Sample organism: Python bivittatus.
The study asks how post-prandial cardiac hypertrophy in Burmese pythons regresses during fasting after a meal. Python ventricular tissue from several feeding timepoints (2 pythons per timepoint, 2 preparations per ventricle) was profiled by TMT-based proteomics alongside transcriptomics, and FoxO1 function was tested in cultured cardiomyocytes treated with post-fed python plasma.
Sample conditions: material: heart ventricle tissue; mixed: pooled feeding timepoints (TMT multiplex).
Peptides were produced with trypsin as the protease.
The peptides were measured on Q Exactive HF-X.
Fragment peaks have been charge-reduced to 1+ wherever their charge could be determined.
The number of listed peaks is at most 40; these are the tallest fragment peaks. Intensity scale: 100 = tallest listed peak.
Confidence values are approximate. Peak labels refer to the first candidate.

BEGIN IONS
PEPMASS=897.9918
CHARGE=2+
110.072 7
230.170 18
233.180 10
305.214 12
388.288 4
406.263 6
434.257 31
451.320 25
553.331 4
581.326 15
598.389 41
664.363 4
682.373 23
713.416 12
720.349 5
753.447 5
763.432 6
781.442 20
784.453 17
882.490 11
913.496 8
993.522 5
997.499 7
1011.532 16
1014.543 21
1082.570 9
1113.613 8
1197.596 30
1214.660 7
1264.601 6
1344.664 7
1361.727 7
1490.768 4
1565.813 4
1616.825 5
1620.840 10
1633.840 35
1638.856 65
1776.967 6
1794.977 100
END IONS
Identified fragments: 305.214: whole tag | 406.263: a1 | 434.257: b1 | 451.320: y1 | 553.331: a2 | 581.326: b2 | 598.389: y2 | 664.363: b3-18 | 682.373: b3 | 713.416: y3 | 753.447: a4 | 763.432: b4-18 | 781.442: b4 | 784.453: y4 | 882.490: b5 | 913.496: y5 | 993.522: b6-18 | 1011.532: b6 | 1014.543: y6 | 1082.570: b7 | 1113.613: y7 | 1197.596: b8 | 1214.660: y8 | 1344.664: b9 | 1361.727: y9 | 1794.977: precursor
Interpretation: [+304.2071]-EFTVTEADFK[+304.2071]
ID confidence: near certain
Precursor mass error: -0.3 ppm | Protein match: Xin actin-binding repeat-containing protein 1-like (LOC103065898, A0A9F5MTW9) | Organism: Python bivittatus | Neutral mass: 1793.969 Da